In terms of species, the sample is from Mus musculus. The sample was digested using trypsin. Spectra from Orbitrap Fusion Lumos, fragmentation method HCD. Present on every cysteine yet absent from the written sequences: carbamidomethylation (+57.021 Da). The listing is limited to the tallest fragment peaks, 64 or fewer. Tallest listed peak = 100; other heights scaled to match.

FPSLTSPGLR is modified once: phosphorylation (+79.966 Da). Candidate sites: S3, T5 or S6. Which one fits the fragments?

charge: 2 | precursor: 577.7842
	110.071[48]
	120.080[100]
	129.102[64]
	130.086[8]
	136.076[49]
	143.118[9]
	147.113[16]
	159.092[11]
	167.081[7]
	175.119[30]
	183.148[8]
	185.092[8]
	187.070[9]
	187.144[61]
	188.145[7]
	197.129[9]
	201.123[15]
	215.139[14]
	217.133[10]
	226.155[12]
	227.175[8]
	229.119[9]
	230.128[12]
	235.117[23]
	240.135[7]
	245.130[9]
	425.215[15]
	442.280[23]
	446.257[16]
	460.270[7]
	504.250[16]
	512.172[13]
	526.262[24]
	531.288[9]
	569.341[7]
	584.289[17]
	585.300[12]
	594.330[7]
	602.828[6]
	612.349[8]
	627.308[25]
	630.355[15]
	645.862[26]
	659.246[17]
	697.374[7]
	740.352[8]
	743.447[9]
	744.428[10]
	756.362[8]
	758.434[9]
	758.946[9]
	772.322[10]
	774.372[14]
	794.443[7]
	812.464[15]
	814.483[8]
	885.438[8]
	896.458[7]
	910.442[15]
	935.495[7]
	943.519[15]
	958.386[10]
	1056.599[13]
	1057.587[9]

y6+ at 630.355 and y7+ at 743.447 can be explained by S3 but not by T5. The observation of y6+ at 630.355 and y7+ at 743.447 is consistent with S3 and inconsistent with S6. The modification is placed on S3, which gives FPS(ph)LTSPGLR.

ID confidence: 95%
Peak labels:
ion	m/z
y1+	175.119
y4+	442.280
y6+	630.355
y7+	743.447
y8+	910.442
y9++	504.250
b2+	245.130
y6-H2O+	612.349
y8-H3PO4+	812.464
a2+	217.133
imm. F	120.080
Probable second peptide in the scan: DGSHDFIGEFTTSYR (3+, m/z 577.93): y3+ 425.215, b5+ 512.172, y4+ 526.262, y5+ 627.308, b6+ 659.246